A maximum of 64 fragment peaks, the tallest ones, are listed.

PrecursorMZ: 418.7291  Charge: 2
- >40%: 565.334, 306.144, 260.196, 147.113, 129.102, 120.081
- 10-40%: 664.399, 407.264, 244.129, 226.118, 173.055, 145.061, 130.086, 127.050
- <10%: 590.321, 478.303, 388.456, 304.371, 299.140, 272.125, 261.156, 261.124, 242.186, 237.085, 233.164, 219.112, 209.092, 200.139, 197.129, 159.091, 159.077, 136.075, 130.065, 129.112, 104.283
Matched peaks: imm(F) (120.081) | y1-H2O (129.102) | y1-NH3 (130.086) | a2 (145.061) | y1 (147.113) | internal SA (159.077) | b2 (173.055) | internal AF (219.112) | y2-H2O (242.186) | a3 (244.129) | y2 (260.196) | b3 (272.125) | internal SAF (306.144) | y3 (407.264) | y4 (478.303) | y5 (565.334) | y6 (664.399)
Best candidate: DGVSAFLK
Match confidence: 99%
Modified residues: none; Explained intensity: 82%; Backbone bonds with an ion: 6 of 7; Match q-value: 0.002; Protein match: Phospholipase B-like (PCOR1329_LOCUS2468, A0ABN9PJ45); Location: 172-179; Residues the ladder does not order: D1-G2

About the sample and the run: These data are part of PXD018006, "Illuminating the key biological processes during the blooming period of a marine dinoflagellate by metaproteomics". Species sampled: Prorocentrum donghaiense. Experimental condition: material: cells (field phytoplankton); setting: coastal sea, dinoflagellate bloom area; extract: tryptic peptides, high-pH reversed-phase fraction. Enzyme used for proteolysis: trypsin. The instrument was Q Exactive HF, and the fragmentation method was HCD.